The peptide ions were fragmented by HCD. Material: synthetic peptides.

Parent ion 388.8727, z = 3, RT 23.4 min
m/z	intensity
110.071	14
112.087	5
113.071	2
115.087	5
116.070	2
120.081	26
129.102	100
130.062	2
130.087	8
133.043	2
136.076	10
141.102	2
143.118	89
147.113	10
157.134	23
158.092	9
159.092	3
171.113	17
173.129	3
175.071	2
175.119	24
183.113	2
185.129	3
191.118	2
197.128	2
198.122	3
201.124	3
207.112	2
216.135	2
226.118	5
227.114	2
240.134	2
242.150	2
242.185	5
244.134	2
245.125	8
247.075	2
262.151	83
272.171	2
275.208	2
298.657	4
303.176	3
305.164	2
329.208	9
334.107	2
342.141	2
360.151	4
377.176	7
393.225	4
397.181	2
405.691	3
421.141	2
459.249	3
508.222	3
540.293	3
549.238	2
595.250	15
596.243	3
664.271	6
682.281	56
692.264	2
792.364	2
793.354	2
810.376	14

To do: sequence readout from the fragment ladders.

For precursor m/z 388.8727 and charge 3+: neutral mass 1163.596 Da.

The y ions, taken from the C-terminus, build up from water plus a proton (19.018):
y1 175.119: +156.101 = R
y2 262.151: +87.032 = S
y3 377.176: +115.025 = D
y4 508.222: +131.046 = M
y5 595.250: +87.028 = S
y6 682.281: +87.031 = S
y7 810.376: +128.095 = K
Last y ion to whole peptide (MH+): 354.23 = a stretch of undetermined residues

Starting from a proton (1.007), the b series reads from the N-terminus:
b2 171.113: +170.106 = maybe A + V, or G + L/I; order not shown
b3 242.150: +71.037 = A

Across the two ladders, b 242.150 to the complement of y 810.376: 113.08 = L/I

These singly charged ions give only part of the sequence: [170.106 Da]ALKSSMDSR. L stands for leucine or isoleucine, which have the same mass.

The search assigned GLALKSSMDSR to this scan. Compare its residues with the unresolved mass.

GL weighs 170.106, for the gap of 170.106.
The whole peptide comes to 1163.597 Da, against 1163.596 measured.

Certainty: 0.99
Peak identities:
m/z 112.087: imm R-NH3
m/z 143.118: a2
m/z 157.134: LA-CO internal
m/z 158.092: y1-NH3
m/z 171.113: b2
m/z 175.071: SS internal
m/z 175.119: y1
m/z 185.129: LA internal
m/z 198.122: KS-H2O internal
m/z 216.135: KS internal
m/z 242.150: b3
m/z 242.185: LK internal
m/z 245.125: y2-NH3
m/z 247.075: MD internal
m/z 262.151: y2
m/z 334.107: SMD internal
m/z 360.151: y3-NH3
m/z 377.176: y3
m/z 397.181: y7-NH3++
m/z 405.691: y7++
m/z 421.141: SSMD internal
m/z 508.222: y4
m/z 595.250: y5
m/z 664.271: y6-H2O
m/z 682.281: y6
m/z 792.364: y7-H2O
m/z 793.354: y7-NH3
m/z 810.376: y7